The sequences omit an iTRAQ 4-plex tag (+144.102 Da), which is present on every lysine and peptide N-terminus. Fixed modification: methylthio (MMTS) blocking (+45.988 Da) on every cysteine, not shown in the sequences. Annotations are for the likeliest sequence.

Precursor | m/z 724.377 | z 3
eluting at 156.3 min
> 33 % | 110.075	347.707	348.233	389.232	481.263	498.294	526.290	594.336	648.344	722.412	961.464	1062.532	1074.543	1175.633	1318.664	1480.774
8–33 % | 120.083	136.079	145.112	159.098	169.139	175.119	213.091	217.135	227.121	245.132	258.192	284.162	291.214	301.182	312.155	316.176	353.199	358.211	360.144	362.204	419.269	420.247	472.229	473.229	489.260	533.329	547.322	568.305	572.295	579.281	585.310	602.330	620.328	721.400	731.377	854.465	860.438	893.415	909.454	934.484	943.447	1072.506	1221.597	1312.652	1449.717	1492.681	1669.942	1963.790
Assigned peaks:
y1+	175.12
y3+	489.26
y3++	245.13
y4+	602.33
y5+	731.38
y6+	860.44
y7+	961.46
y8+	1074.54
y10+	1318.66
y11+	1449.72
b1+	258.19
b2+	389.23
b3+	526.29
b5+	722.41
y3-NH3+	472.23
y4-NH3+	585.31
y7-H2O+	943.45
a3+	498.29
internal-PFL	358.21
internal-FLT	362.20
imm F	120.08
Candidate: LMHPVMPFLTEELWQR (confidence 0.99)
Modified residues: only the fixed ones
Chemical formula: C98[13C]3H155N24[15N]O24S2
Calculated mass: 2170.1189 Da
Explained intensity: 40%
Protein match: Valine--tRNA ligase (valS, A0A2W1KKC5)
Taxon: Acidithiobacillus ferrooxidans
Observed mass: 2170.109 Da
Residues the ladder does not order: P4-V5, P7-F8, W14-Q15

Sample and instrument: Sample source (organism): Acidithiobacillus ferrooxidans ATCC 53993. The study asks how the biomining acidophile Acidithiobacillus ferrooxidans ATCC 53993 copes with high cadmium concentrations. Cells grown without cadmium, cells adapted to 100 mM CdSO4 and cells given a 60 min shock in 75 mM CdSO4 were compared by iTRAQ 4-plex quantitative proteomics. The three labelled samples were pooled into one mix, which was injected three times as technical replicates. Sample conditions: strain: ATCC 53993; material: cells; itraq mix: control (114), adapted to 100 mM CdSO4 (115), 60 min shock in 75 mM CdSO4 (116). The proteins underwent trypsin digestion. Recorded on TripleTOF 5600.